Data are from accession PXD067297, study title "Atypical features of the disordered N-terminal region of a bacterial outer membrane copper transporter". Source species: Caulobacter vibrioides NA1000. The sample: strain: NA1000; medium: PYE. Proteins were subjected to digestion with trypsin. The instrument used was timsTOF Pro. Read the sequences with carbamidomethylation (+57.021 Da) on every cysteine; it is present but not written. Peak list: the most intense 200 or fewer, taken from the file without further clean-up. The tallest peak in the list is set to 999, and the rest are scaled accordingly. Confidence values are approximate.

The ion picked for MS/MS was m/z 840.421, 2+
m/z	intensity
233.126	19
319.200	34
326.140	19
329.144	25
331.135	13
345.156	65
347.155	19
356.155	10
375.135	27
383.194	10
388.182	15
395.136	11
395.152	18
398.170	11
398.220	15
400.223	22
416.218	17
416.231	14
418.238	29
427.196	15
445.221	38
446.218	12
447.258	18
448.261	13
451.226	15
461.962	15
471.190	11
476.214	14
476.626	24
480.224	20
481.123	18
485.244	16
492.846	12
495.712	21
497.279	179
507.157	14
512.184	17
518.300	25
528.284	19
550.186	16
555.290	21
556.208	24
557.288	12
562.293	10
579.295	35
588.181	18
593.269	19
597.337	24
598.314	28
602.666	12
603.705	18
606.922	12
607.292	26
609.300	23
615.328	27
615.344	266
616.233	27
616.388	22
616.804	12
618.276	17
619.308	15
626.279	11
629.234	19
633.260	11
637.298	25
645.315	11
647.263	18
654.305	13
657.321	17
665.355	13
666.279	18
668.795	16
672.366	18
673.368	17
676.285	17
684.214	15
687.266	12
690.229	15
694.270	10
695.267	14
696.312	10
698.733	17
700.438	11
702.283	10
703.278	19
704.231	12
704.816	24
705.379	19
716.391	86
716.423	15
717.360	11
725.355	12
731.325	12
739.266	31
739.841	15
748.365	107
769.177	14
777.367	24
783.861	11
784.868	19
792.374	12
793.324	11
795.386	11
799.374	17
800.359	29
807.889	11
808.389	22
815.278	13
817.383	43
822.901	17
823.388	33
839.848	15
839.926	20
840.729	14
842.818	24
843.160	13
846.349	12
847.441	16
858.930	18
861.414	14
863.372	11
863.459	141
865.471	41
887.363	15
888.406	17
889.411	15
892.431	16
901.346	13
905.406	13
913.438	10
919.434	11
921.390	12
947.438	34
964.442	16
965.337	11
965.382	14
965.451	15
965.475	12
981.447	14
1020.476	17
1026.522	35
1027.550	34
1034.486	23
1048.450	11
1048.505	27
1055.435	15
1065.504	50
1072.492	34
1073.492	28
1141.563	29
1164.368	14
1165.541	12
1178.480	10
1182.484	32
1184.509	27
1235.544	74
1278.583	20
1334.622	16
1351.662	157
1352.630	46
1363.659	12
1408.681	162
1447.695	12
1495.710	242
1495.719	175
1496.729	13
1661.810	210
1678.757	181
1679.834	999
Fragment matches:
319.200 y3
356.155 int. SGPN
447.258 y4
518.300 y5
597.337 y6-H2O
598.314 y6-NH3
615.344 y6
637.298 b7-NH3
716.391 y7
739.841 y14-NH3^2
748.365 y14^2
799.374 b8-H2O
800.359 b8-NH3
817.383 b8
863.459 y8
947.438 b9-NH3
964.442 b9
965.451 b9 iso1
1026.522 y9
1065.504 b10
1334.622 y12-NH3
1351.662 y12
1408.681 y13
1495.719 y14
1496.729 y14 iso1
1679.834 p
Potential peptides: {"IASGPNNYFTPAQTAK": "99%"}
Species: Caulobacter vibrioides
Measured neutral mass: 1678.827 Da
Residues the ladder does not order: I1-A2, P5-N7, T14-K16